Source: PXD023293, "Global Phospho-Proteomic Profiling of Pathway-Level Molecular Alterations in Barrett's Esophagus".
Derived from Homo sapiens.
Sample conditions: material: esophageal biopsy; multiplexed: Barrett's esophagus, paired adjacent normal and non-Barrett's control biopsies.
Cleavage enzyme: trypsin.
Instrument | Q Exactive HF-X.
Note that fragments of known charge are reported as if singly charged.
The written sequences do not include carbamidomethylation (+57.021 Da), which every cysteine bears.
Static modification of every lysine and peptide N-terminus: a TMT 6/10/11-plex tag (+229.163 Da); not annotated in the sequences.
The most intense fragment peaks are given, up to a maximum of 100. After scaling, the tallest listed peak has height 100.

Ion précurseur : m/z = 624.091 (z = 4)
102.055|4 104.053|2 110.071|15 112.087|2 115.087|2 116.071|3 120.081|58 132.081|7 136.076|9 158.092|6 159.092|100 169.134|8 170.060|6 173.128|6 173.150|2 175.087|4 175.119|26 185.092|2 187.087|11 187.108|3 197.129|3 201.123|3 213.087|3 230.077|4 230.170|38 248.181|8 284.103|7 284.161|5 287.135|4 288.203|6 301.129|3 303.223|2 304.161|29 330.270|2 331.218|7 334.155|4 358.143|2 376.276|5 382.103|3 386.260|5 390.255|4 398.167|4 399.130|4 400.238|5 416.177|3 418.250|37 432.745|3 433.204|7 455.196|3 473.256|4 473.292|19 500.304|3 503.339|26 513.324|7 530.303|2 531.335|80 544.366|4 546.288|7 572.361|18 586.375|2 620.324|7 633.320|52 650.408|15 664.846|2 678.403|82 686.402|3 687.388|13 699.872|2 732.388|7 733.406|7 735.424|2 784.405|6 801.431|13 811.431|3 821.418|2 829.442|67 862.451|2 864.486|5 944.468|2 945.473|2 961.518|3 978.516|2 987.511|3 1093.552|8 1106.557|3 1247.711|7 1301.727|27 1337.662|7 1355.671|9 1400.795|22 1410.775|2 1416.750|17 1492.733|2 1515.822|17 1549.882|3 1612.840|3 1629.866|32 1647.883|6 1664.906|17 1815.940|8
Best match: TSIFWNDVKDPVSIEER
P(correct): 0.99
Next best: nothing close
PTMs: only the fixed ones; Matched intensity: 81%; Cleavages seen: 16 of 16; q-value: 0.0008; Protein: Eukaryotic translation initiation factor 3 subunit B (EIF3B, P55884); Protein positions: 316-332; Precursor neutral mass: 2492.335 Da; Stretches of unproven order: none
Fragment matches: 159.092 -> imm W, 678.403 -> b4, 531.335 -> b3, 829.442 -> y7, 120.081 -> imm F, 633.320 -> y5, 230.170 -> cleaved tag, 418.250 -> b2, 1629.866 -> y12, 304.161 -> y2, 1301.727 -> y9, 175.119 -> y1, 503.339 -> a3, 1400.795 -> y10, 473.292 -> int. KD, 572.361 -> int. DVK, 1515.822 -> y11, 1664.906 -> b10, 650.408 -> a4, 687.388 -> int. DVKD, 169.134 -> int. PV-CO, 1815.940 -> y13, 1093.552 -> b7, 331.218 -> b1, 513.324 -> b3-H2O, 546.288 -> y4, 732.388 -> y6, 433.204 -> y3, 158.092 -> y1-NH3, 173.128 -> int. SI-CO, 1647.883 -> b10-NH3, 864.486 -> b5, 284.161 -> int. PVS, 400.238 -> b2-H2O, 230.077 -> int. ND, 334.155 -> int. FW, 287.135 -> y2-NH3, 390.255 -> a2, 102.055 -> imm E, 686.402 -> int. NDVK, 197.129 -> int. PV, 201.123 -> int. SI, 213.087 -> int. DP, 1549.882 -> b9, 811.431 -> y7-H2O, 187.108 -> int. VS, 1612.840 -> y12-NH3, 301.129 -> int. WN, 416.177 -> y3-NH3, 978.516 -> b6, 303.223 -> a1, 945.473 -> y8 13C, 944.468 -> y8, 112.087 -> imm R-NH3, 185.092 -> int. DP-CO